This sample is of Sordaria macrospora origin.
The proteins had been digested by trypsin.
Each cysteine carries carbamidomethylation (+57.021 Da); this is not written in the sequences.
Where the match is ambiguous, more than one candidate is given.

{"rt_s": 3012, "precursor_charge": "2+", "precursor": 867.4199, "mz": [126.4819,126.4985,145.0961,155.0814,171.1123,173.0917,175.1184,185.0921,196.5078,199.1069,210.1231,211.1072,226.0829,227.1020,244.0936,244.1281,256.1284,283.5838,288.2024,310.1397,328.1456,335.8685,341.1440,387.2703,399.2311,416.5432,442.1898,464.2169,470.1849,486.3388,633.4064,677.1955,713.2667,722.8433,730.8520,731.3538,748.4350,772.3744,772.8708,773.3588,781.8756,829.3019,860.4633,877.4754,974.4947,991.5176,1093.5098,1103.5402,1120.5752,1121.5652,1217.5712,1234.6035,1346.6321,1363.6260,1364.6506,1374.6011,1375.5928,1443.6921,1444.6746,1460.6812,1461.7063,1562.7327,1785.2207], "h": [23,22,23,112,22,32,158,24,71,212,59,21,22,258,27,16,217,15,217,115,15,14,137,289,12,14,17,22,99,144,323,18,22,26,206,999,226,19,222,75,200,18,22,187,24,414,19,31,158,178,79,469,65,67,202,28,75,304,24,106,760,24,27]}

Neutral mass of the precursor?
It comes to 1732.825 Da, via (m/z − 1.00728) × 2.

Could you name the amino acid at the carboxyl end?
That is arginine (R).

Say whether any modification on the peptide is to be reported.
No modifications to list.

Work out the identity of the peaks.
175.12,y1 +R
288.20,y2 +L
387.27,y3 +V
486.34,y4 +V
633.41,y5 +F
748.44,y6 +D
877.48,y7 +E
991.52,y8 +N
1234.60,y10 +NE
730.85,y12(2+) +PE
173.09,b2 +AT
974.49,y8-17
1103.54,y9-17
1217.57,y10-17
772.37,y13-18(2+)
155.08,b2-18
256.13,b3-18
145.10,a2
171.11,int. TP-28
199.11,int. TP
226.08,int. EN-18
227.10,int. PE
244.09,int. EN
341.14,int. PEN
442.19,int. TPEN
470.18,int. PENE
713.27,int. PENENE

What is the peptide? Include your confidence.
ATTPENENEDFVVLR
Certainty: very strong

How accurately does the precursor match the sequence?
By calculation the m/z is 867.4207, which means an error of -0.9 ppm.

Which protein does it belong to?
Pyridoxal phosphate homeostasis protein (SMACR_09360, A0A8S8Z9W3), residues 194 to 208.

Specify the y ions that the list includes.
y1, y2, y3, y4, y5, y6, y7, y8, y10 and y12.

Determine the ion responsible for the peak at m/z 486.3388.
Assignment for m/z 486.3388: y4, i.e. the last 4 residues (VVLR), charge 1+.